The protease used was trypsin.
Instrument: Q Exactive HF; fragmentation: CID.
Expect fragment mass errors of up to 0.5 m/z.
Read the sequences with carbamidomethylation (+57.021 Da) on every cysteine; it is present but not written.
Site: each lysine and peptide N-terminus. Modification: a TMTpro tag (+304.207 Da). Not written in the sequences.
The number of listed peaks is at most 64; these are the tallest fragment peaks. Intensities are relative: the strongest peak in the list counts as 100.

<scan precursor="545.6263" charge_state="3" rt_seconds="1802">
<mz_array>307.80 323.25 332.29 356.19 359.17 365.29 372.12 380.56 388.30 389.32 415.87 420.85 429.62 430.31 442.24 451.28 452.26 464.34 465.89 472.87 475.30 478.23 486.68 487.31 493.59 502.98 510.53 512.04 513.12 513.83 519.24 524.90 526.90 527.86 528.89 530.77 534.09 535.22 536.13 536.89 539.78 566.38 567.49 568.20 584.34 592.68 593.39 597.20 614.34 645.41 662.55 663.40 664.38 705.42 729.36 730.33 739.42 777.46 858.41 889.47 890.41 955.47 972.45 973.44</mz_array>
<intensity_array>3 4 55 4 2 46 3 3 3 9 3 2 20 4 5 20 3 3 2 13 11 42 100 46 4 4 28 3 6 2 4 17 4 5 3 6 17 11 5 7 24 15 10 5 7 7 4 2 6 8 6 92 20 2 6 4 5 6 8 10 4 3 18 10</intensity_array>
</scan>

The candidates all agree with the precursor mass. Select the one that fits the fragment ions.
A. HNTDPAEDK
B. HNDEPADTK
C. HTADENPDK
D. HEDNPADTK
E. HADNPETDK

Chosen: C (HTADENPDK). Count of matched b and y ions: 7 for A, 5 for B, 18 for C, 5 for D and 8 for E.

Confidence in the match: near certain, 99%
Fragment assignments:
mz,ion
332.29,y3++
365.29,b4++
389.32,y4++
429.62,b5++
442.24,b1
451.28,y1
452.26,y1 isotope
478.23,b6-H2O++ or b6-NH3++
486.68,b6++
539.78,precursor-H2O+++
566.38,y2
614.34,b3
645.41,y3-H2O
663.40,y3
664.38,y3 isotope
729.36,b4
730.33,b4 isotope
777.46,y4
858.41,b5
889.47,y5-NH3
890.41,y5-NH3 isotope
972.45,b6
973.44,b6 isotope